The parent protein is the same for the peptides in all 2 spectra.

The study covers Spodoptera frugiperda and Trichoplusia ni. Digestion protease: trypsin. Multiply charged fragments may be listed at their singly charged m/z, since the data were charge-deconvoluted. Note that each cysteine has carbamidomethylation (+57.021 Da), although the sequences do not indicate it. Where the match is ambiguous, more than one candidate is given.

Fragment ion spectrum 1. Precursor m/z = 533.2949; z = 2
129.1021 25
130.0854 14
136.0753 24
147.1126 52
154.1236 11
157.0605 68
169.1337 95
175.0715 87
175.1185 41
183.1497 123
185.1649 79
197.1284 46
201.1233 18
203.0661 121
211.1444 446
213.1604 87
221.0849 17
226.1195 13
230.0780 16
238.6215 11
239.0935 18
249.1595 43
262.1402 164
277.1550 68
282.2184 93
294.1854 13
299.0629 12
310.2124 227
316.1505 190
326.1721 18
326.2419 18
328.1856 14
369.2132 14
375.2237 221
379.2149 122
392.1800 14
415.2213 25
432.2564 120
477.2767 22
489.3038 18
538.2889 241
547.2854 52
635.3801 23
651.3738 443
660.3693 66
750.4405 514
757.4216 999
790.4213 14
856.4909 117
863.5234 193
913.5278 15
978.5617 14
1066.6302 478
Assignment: SDIVLYLDK
Confidence: 0.99
Peak annotations:
mz,ion
129.1021,y1-H2O
130.0854,y1-NH3
136.0753,Imm-Y
147.1126,y1
175.0715,a2
203.0661,b2
262.1402,y2
316.1505,b3
326.2419,int. IVL
328.1856,int. DIV
375.2237,y3
392.1800,int. YLD
415.2213,b4
538.2889,y4
651.3738,y5
750.4405,y6
863.5234,y7
978.5617,y8

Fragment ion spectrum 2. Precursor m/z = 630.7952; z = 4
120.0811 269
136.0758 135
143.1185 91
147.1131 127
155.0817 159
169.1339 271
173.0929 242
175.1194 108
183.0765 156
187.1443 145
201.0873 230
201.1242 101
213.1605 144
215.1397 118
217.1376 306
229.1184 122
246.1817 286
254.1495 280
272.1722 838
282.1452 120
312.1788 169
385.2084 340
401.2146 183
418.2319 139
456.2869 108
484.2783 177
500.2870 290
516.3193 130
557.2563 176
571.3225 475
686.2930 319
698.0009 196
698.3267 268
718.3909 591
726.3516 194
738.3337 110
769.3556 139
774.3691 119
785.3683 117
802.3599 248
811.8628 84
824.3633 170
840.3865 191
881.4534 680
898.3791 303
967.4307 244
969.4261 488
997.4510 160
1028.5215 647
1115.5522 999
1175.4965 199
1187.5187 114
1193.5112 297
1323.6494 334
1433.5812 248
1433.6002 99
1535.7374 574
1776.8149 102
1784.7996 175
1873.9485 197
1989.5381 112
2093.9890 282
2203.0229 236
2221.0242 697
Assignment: EAVEGMRPDPDAHSFYFAVEPR
Confidence: 0.99
Peak annotations:
mz,ion
120.0811,Imm-F
136.0758,Imm-Y
173.0929,a2
175.1194,y1
183.0765,b2-H2O
201.0873,b2
201.1242,int. VE-CO
229.1184,int. VE
272.1722,y2
282.1452,b3-H2O
401.2146,y3
500.2870,y4
571.3225,y5
698.0009,y18^3+
718.3909,y6
881.4534,y7
967.4307,b9-H2O
1028.5215,y8
1115.5522,y9
1323.6494,y11
1535.7374,y13
2203.0229,y19-H2O
2221.0242,y19

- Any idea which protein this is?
  Protein peste-like isoform X1 (LOC113497454, A0A7E5VWV3, Trichoplusia ni).

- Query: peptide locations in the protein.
  SDIVLYLDK (5-13), EAVEGMRPDPDAHSFYFAVEPR (383-404).

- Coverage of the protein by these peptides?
  31 of the 516 residues, or 6%.